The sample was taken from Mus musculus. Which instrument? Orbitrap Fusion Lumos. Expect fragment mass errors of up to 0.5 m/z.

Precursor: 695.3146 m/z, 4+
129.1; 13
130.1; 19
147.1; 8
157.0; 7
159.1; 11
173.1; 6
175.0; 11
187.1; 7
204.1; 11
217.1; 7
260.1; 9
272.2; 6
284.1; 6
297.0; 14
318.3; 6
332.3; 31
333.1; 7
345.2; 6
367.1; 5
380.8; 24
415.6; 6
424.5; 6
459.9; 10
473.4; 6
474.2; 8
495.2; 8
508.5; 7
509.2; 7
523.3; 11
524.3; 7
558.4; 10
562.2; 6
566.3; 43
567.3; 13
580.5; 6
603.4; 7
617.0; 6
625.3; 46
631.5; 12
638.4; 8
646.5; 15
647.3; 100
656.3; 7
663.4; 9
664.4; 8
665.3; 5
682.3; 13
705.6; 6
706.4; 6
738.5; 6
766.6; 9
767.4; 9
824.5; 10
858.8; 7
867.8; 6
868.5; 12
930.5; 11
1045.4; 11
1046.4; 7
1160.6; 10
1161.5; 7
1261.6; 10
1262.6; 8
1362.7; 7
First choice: APTRGT(ph)PPWSDGLTTDDSERPQEGK (60%) or APT(ph)RGTPPWSDGLTTDDSERPQEGK (35%)
Localization is not certain.
Species: Mus musculus
Peak annotations under the best match: 647.3 b6-NH3, 566.3 b10++ or b6-H3PO4, 332.3 b7-H3PO4++, 380.8 b8-H3PO4++, 130.1 y1-NH3, 129.1 y1-H2O, 682.3 y12++, 631.5 y11++, 930.5 y8, 1045.4 y9, 204.1 y2, 159.1 W immonium, 1160.6 y10, 824.5 y15++, 558.4 y5, 1261.6 y11, 663.4 b7-H3PO4, 1262.6 y11 iso1, 147.1 y1, 1161.5 y10 iso1, 603.4 b12-H3PO4++, 187.1 y2-NH3, 1046.4 y9 iso1, 1362.7 y12, 738.5 y13++